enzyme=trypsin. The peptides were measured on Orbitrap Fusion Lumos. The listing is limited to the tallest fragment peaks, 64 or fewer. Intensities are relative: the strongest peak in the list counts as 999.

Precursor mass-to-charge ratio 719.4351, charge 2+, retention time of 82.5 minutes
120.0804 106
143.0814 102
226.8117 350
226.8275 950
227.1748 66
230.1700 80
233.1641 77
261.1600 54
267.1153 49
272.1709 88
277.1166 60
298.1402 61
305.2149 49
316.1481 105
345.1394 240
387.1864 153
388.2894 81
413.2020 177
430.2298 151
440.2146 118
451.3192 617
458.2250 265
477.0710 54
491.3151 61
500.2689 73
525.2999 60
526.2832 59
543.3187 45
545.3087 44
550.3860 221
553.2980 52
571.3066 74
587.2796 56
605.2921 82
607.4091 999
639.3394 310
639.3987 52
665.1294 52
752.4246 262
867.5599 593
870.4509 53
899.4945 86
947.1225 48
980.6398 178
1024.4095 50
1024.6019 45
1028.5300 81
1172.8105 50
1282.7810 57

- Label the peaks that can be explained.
  * 451.3192 = y1
* 550.3860 = y2
* 607.4091 = y3
* 867.5599 = y5
* 980.6398 = y6
* 143.0814 = b2
* 345.1394 = b4
* 458.2250 = b5
* 571.3066 = b6
* 440.2146 = b5-H2O
* 553.2980 = b6-H2O
* 430.2298 = a5
* 227.1748 = int. LI
* 233.1641 = int. IF-CO
* 261.1600 = int. IF
* 298.1402 = int. SDL-H2O
* 316.1481 = int. SDL
* 387.1864 = int. ASDL
* 120.0804 = immonium F
* 305.2149 = intact tag

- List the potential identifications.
  AASDLIFLGVK[TMTpro] - very strong